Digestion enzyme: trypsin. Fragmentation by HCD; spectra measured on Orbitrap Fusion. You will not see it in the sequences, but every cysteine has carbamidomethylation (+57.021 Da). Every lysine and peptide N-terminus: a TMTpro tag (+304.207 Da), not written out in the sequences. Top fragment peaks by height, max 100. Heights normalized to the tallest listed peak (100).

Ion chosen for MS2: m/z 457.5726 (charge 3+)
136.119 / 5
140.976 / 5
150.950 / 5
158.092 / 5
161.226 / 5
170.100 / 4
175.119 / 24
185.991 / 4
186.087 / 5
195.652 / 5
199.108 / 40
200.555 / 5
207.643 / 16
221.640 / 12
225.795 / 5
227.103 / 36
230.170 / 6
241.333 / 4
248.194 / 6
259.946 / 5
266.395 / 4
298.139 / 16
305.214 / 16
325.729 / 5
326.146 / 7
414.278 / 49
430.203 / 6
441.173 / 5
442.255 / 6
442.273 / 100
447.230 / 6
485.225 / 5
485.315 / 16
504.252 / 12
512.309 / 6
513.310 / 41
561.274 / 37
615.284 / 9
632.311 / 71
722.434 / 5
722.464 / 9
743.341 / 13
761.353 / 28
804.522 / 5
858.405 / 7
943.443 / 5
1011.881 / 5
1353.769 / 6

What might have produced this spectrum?
HAPEAGGSGQR (99%)

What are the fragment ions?
158.092 is y1-NH3, 175.119 is y1, 186.087 is internal-GQ, 199.108 is internal-PE-CO, 221.640 is b1++, 227.103 is internal-PE, 298.139 is internal-APE, 305.214 is whole tag, 414.278 is a1, 430.203 is y4-NH3, 442.273 is b1, 447.230 is y4, 485.315 is a2, 504.252 is y5, 513.310 is b2, 561.274 is y6, 615.284 is y7-NH3, 632.311 is y7, 743.341 is y8-H2O, 761.353 is y8, 858.405 is y9

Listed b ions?
b1 and b2.

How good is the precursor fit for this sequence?
The mass error is -4.6 ppm, as the calculated m/z is 457.5747.

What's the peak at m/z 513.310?
m/z 513.310 represents b2, namely the first 2 residues (HA), charge 1+.